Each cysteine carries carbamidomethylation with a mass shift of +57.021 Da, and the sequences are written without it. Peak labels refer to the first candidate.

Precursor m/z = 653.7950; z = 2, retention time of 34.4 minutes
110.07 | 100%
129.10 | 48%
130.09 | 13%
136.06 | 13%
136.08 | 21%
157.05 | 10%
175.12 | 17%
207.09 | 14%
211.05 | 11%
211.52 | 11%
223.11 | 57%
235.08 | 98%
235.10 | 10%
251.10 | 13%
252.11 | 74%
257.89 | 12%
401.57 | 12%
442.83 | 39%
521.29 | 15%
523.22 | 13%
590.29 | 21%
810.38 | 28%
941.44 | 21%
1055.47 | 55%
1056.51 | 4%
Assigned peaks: [(110.07, "immonium H"), (175.12, "y1"), (235.08, "b2-17"), (252.11, "b2"), (521.29, "y4"), (810.38, "y7"), (941.44, "y8"), (1055.47, "y9")]
Assignment: NHNMSAMFAQR (confidence 99%)
Theoretical neutral mass: 1305.5707 Da; Explained intensity: 56%; Bond coverage: 5 of 10; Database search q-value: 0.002; Cleavage: one end was not made by the enzyme

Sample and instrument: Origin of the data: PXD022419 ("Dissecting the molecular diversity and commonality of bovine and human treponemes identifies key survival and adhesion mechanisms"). Recorded for this sample: material: cell pellet. Protease used: trypsin. Recorded on Q Exactive.